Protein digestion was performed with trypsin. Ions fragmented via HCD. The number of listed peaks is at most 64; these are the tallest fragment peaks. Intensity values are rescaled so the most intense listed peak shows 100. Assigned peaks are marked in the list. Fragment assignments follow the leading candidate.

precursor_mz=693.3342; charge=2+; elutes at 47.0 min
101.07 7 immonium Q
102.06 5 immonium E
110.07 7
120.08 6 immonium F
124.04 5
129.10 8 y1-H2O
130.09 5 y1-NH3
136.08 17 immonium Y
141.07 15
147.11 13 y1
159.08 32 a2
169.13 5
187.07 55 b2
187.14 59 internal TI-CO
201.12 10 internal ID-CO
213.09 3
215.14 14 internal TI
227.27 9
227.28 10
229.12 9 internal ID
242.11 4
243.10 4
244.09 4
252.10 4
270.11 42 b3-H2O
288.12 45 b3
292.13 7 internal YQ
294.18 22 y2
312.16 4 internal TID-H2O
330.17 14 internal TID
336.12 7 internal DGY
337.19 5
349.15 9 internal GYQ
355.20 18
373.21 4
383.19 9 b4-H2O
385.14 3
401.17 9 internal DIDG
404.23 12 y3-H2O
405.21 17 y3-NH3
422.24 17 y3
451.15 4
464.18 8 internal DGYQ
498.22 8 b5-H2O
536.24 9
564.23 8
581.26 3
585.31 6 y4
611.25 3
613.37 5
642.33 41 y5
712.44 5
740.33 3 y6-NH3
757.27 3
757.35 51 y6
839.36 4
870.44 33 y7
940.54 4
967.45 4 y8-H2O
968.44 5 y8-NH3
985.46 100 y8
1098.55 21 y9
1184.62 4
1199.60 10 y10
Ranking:
  GETIDIDGYQFK, probability 0.99
Calculated monoisotopic mass: 1384.6511 Da; Bond coverage: 10 of 11; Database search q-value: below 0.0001; Residues the ladder does not order: G1-E2